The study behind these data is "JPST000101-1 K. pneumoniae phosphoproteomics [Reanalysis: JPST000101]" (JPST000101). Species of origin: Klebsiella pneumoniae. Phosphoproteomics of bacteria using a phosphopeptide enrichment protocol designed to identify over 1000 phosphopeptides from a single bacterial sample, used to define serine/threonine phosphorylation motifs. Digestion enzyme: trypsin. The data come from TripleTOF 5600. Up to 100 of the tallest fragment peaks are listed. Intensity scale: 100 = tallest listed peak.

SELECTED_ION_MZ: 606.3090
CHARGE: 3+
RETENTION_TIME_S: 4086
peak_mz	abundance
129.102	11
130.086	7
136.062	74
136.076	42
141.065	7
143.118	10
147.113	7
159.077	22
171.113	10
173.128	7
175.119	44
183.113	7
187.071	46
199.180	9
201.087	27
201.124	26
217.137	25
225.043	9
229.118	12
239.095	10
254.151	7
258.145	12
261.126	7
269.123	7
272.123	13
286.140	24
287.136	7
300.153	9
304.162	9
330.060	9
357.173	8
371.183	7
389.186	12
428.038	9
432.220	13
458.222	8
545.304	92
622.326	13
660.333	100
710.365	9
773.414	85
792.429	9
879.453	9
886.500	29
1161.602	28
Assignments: y1 = 175.119 | y2 = 304.162 | y3 = 432.220 | y4 = 545.304 | y5 = 660.333 | y6 = 773.414 | y7 = 886.500 | y10 = 1161.602 | b2 = 187.071 | b3 = 286.140 | b4 = 357.173 | y2-NH3 = 287.136 | y11-NH3 2+ = 622.326 | a2 = 159.077 | a3 = 258.145 | int(VA-CO) = 143.118 | int(VA) = 171.113 | int(AE) = 201.087 | int(EV-CO) = 201.124 | int(EV) = 229.118 | int(AEA) = 272.123 | int(EVA) = 300.153 | int(SGML) = 389.186
Peptide call: GEVAEAVSGMLIDLQER [very high, 99%]
Elemental formula: C76H129N21O28S
Theoretical neutral mass: 1815.9037 Da
Explained intensity: 69%
Neutral mass: 1815.905 Da